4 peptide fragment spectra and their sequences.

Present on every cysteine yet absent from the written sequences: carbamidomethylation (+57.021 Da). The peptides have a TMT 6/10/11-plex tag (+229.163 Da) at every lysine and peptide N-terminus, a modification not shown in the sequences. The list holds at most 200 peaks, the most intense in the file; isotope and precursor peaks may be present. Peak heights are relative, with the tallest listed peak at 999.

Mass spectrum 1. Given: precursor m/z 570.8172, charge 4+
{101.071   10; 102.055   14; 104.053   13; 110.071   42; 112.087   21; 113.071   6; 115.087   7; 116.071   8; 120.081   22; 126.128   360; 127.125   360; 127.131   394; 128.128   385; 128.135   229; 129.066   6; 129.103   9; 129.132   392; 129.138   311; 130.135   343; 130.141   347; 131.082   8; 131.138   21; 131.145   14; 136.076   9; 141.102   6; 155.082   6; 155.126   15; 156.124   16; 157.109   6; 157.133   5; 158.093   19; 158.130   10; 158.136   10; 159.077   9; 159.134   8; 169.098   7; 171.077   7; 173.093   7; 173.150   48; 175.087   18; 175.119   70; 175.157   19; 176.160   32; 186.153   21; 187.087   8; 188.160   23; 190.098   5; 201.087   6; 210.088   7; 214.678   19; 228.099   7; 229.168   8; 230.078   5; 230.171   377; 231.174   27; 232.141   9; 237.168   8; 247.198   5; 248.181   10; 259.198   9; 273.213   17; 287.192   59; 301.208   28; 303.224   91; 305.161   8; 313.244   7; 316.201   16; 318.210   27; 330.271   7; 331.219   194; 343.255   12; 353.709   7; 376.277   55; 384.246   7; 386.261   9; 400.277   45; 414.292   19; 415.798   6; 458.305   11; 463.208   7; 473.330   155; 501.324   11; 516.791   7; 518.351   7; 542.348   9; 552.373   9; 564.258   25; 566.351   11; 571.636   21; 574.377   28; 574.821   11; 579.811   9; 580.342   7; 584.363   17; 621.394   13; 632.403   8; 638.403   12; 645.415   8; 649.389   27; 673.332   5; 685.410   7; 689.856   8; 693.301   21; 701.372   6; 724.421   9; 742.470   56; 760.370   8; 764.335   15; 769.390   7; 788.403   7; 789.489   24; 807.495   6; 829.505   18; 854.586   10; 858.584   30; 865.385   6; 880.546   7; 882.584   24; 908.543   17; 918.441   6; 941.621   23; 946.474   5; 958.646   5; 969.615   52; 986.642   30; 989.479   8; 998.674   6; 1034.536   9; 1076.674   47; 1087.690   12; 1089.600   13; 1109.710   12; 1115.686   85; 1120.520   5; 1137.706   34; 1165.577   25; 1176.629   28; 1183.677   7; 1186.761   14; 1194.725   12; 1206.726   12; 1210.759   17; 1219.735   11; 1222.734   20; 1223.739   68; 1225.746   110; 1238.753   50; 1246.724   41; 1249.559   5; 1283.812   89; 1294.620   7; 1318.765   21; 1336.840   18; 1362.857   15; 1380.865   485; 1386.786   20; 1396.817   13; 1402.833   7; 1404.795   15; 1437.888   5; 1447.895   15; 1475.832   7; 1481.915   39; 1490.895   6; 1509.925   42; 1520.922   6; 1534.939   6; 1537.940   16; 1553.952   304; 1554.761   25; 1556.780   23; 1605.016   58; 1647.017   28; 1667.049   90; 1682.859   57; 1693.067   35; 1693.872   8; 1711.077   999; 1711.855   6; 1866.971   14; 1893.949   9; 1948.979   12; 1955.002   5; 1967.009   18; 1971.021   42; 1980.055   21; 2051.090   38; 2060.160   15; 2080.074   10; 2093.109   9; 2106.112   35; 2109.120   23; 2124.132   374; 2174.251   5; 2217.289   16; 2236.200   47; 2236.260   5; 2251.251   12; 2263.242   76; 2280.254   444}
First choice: ALSQLGSAVEVNEDIPPRR, probable, 90%
Chemical formula: C95[13C]4H167N28[15N]O32 | Calculated monoisotopic mass: 2279.2436 Da | Intensity explained: 47% | Residues the ladder does not order: Q4-L5, G6-P17
Explained peaks: [(101.071, "imm(Q)"), (102.055, "imm(E)"), (112.087, "imm(R-NH3)"), (126.128, "tag reporter"), (127.125, "tag reporter"), (127.131, "tag reporter"), (128.128, "tag reporter"), (128.135, "tag reporter"), (129.132, "tag reporter"), (129.138, "tag reporter"), (130.135, "tag reporter"), (130.141, "tag reporter"), (131.138, "tag reporter"), (131.145, "tag reporter"), (157.109, "y1-H2O"), (158.093, "y1-NH3"), (175.119, "y1"), (230.171, "cleaved tag"), (231.174, "cleaved tag 13C"), (273.213, "a1"), (301.208, "b1"), (331.219, "y2"), (414.292, "b2"), (473.330, "a3"), (501.324, "b3"), (742.470, "b5"), (1866.971, "y17"), (1980.055, "y18"), (2280.254, "p")]

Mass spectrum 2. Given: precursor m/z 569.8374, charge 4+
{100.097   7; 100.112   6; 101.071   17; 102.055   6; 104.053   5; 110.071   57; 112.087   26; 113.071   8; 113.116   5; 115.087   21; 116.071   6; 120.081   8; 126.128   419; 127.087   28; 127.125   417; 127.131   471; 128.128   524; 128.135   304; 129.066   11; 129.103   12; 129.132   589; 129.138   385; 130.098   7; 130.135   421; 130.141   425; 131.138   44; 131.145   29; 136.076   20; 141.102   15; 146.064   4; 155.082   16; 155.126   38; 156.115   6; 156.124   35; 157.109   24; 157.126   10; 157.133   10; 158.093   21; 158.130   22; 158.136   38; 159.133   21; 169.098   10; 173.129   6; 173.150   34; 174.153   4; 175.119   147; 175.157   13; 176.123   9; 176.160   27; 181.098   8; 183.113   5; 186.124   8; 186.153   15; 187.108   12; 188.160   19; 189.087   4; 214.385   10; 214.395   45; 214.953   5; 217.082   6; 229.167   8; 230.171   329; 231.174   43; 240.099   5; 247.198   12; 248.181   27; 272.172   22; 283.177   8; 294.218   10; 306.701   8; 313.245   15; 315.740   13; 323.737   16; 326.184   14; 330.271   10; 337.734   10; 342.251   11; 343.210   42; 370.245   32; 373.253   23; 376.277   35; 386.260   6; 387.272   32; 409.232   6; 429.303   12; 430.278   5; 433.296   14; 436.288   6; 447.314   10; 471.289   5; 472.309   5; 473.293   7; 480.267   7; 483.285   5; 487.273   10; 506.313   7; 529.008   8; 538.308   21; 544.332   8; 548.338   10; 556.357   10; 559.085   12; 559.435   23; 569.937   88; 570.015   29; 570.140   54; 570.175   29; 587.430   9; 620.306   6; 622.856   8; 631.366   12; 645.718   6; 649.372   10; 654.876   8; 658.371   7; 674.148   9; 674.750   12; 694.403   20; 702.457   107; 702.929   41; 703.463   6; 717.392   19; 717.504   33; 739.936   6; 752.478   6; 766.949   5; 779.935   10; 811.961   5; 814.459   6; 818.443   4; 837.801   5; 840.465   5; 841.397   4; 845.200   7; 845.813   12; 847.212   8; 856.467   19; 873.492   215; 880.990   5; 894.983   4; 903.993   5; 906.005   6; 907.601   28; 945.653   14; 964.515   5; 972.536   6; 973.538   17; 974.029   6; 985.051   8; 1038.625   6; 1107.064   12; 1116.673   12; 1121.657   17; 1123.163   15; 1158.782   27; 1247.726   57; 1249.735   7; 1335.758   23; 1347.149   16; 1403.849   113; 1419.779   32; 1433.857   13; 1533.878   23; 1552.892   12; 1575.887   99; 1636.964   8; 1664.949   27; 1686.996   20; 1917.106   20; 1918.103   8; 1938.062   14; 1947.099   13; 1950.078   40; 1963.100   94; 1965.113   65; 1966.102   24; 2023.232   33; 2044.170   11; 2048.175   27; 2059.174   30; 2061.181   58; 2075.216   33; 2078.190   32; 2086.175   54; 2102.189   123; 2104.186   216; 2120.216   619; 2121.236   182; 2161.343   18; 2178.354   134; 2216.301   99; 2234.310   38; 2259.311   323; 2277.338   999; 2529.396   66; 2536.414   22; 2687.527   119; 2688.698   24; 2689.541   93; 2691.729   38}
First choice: KDAGKTDSSSLRPAR, probable, 90%
Chemical formula: C88[13C]12H173N26[15N]3O30 | Calculated monoisotopic mass: 2275.3217 Da | Intensity explained: 48% | Residues the ladder does not order: A3-T6, L11-R12, P13-A14
Explained peaks: [(112.087, "imm(R-NH3)"), (126.128, "tag reporter"), (127.125, "tag reporter"), (127.131, "tag reporter"), (128.128, "tag reporter"), (128.135, "tag reporter"), (129.132, "tag reporter"), (129.138, "tag reporter"), (130.135, "tag reporter"), (130.141, "tag reporter"), (131.138, "tag reporter"), (131.145, "tag reporter"), (157.109, "y1-H2O"), (158.093, "y1-NH3"), (175.119, "y1"), (176.123, "y1 13C"), (230.171, "cleaved tag"), (231.174, "cleaved tag 13C"), (294.218, "b1++"), (306.701, "y5++"), (326.184, "y3-NH3"), (343.210, "y3"), (430.278, "b6+++"), (559.435, "a1"), (587.430, "b1"), (702.457, "b2"), (703.463, "b2 13C"), (856.467, "y8-NH3"), (873.492, "y8"), (1403.849, "b7"), (1664.949, "b10"), (1917.106, "b12-NH3"), (1918.103, "b12-NH3 13C")]

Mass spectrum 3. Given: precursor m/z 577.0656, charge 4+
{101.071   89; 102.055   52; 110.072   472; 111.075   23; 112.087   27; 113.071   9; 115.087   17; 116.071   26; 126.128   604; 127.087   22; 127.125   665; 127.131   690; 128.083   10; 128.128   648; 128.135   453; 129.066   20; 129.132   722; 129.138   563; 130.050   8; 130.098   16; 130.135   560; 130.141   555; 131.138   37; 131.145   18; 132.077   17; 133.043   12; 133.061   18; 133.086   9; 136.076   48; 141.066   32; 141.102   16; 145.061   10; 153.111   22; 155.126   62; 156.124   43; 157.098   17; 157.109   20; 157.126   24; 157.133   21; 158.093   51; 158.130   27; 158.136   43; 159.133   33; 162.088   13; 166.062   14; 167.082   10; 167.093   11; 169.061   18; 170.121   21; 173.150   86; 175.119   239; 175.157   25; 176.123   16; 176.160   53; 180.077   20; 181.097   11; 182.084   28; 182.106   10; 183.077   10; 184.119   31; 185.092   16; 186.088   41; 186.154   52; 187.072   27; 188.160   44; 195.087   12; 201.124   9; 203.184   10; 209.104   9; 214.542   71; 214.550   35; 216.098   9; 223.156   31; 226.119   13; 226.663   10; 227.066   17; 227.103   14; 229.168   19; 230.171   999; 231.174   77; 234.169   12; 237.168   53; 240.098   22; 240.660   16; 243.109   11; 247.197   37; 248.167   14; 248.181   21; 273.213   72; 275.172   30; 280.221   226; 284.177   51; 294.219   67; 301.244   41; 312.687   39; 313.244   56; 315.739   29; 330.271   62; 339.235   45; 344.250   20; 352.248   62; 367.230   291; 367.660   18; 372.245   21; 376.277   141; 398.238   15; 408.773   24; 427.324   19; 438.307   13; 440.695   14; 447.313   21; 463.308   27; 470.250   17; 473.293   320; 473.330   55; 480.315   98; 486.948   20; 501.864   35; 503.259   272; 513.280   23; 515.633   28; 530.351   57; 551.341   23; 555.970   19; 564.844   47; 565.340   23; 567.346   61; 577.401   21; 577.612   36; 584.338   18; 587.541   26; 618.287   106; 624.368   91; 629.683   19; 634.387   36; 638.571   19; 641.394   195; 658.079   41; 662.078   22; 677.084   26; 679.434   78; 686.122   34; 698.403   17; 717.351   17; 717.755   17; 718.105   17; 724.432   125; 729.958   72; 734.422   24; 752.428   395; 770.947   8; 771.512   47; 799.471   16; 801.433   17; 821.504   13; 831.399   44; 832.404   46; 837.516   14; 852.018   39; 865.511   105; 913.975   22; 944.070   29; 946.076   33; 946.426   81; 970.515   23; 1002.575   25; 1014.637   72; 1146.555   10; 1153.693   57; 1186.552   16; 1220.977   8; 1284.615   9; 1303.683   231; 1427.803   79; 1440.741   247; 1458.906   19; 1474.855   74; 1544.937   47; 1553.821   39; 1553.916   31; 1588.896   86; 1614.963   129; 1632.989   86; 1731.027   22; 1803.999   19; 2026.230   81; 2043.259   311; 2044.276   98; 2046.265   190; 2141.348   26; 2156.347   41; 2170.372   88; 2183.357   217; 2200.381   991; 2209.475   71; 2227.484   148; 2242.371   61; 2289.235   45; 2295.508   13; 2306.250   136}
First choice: HISGQLHKDNVDAQER, secure, 99%
Chemical formula: C92[13C]8H163N29[15N]2O31 | Calculated monoisotopic mass: 2304.2340 Da | Intensity explained: 59% | Residues the ladder does not order: A13-E15
Explained peaks: [(101.071, "imm(Q)"), (102.055, "imm(E)"), (110.072, "imm(H)"), (111.075, "imm(H) 13C"), (112.087, "imm(R-NH3)"), (126.128, "tag reporter"), (127.125, "tag reporter"), (127.131, "tag reporter"), (128.128, "tag reporter"), (128.135, "tag reporter"), (129.132, "tag reporter"), (129.138, "tag reporter"), (130.135, "tag reporter"), (130.141, "tag reporter"), (131.138, "tag reporter"), (131.145, "tag reporter"), (157.109, "y1-H2O"), (158.093, "y1-NH3"), (175.119, "y1"), (176.123, "y1 13C"), (184.119, "b1++"), (230.171, "cleaved tag"), (231.174, "cleaved tag 13C"), (240.660, "b2++"), (275.172, "b3-H2O++"), (284.177, "b3++"), (312.687, "b4++"), (339.235, "a1"), (367.230, "b1"), (480.315, "b2"), (503.259, "y4"), (567.346, "b3"), (618.287, "y5"), (624.368, "b4"), (717.351, "y6"), (724.432, "a5"), (734.422, "b5-H2O"), (752.428, "b5"), (831.399, "y7"), (832.404, "y7 13C"), (837.516, "a6"), (865.511, "b6"), (946.426, "y8"), (1002.575, "b7"), (1303.683, "y9"), (1440.741, "y10"), (1474.855, "b9"), (1553.821, "y11"), (1588.896, "b10")]

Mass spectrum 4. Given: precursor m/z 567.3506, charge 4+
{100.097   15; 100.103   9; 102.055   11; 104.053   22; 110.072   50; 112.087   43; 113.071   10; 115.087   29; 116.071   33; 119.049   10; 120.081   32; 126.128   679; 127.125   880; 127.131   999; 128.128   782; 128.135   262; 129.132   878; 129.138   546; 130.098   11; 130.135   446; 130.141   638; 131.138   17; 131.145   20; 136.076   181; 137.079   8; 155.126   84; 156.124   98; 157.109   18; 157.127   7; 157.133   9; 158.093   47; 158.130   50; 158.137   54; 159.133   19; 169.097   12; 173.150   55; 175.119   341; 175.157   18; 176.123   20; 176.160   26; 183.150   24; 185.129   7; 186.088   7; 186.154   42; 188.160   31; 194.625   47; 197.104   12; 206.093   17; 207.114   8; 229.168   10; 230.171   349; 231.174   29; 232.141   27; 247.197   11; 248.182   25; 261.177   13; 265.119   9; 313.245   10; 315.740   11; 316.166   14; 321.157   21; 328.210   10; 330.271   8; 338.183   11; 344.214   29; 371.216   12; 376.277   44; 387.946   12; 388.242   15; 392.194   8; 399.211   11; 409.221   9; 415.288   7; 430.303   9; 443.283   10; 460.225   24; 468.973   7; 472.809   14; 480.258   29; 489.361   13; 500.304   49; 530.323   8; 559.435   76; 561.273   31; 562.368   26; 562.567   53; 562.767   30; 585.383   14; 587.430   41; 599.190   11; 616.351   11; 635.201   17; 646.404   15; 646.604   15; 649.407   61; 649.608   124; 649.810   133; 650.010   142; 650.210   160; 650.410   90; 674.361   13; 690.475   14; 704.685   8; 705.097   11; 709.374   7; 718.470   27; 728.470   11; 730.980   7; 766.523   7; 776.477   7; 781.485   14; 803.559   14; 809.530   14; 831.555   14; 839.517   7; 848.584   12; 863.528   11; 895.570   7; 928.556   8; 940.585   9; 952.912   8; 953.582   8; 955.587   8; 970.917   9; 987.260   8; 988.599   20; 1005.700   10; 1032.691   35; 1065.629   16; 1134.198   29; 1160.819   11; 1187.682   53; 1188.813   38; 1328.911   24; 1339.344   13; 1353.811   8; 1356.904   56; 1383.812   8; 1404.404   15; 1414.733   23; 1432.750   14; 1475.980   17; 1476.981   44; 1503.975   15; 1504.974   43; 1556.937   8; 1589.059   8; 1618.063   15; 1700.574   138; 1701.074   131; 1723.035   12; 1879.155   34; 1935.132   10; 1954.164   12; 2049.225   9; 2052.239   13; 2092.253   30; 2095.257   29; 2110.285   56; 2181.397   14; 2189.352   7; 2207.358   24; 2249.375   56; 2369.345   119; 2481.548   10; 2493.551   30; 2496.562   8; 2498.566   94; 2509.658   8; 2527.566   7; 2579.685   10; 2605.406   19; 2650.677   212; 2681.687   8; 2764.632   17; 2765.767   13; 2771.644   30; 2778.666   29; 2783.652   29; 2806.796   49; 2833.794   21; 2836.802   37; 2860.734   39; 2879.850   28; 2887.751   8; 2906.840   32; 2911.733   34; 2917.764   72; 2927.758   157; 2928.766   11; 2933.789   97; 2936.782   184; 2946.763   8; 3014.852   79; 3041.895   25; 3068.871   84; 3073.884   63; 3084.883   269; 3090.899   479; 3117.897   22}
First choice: KMLKPAFIFDGRR, probable, 90%
Chemical formula: C97[13C]12H179N24[15N]3O22S | Calculated monoisotopic mass: 2265.3752 Da | Intensity explained: 56% | Residues the ladder does not order: P5-A6, I8-D10, G11-R12
Explained peaks: [(104.053, "imm(M)"), (112.087, "imm(R-NH3)"), (120.081, "imm(F)"), (126.128, "tag reporter"), (127.125, "tag reporter"), (127.131, "tag reporter"), (128.128, "tag reporter"), (128.135, "tag reporter"), (129.132, "tag reporter"), (129.138, "tag reporter"), (130.135, "tag reporter"), (130.141, "tag reporter"), (131.138, "tag reporter"), (131.145, "tag reporter"), (157.109, "y1-H2O"), (158.093, "y1-NH3"), (175.119, "y1"), (176.123, "y1 13C"), (194.625, "y3++"), (230.171, "cleaved tag"), (231.174, "cleaved tag 13C"), (371.216, "y3-NH3"), (388.242, "y3"), (559.435, "a1"), (587.430, "b1"), (690.475, "a2"), (718.470, "b2"), (803.559, "a3"), (831.555, "b3"), (1160.819, "a4"), (1188.813, "b4"), (1328.911, "a6"), (1356.904, "b6"), (1475.980, "a7"), (1503.975, "b7"), (1879.155, "b10")]

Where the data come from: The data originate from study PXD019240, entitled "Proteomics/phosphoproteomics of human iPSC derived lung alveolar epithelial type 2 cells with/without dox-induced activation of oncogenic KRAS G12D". The sample was taken from Homo sapiens. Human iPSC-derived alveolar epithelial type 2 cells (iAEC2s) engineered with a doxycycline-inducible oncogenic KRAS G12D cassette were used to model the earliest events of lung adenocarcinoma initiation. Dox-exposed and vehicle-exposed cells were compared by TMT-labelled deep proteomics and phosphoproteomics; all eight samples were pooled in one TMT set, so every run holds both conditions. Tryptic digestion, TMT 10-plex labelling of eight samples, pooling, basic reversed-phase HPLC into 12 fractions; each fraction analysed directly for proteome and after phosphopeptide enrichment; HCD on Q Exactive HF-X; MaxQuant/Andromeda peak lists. Proteins were digested with trypsin. The measurements were made on Q Exactive HF-X. Fragments with a clear isotope pattern were recalculated as singly charged ions.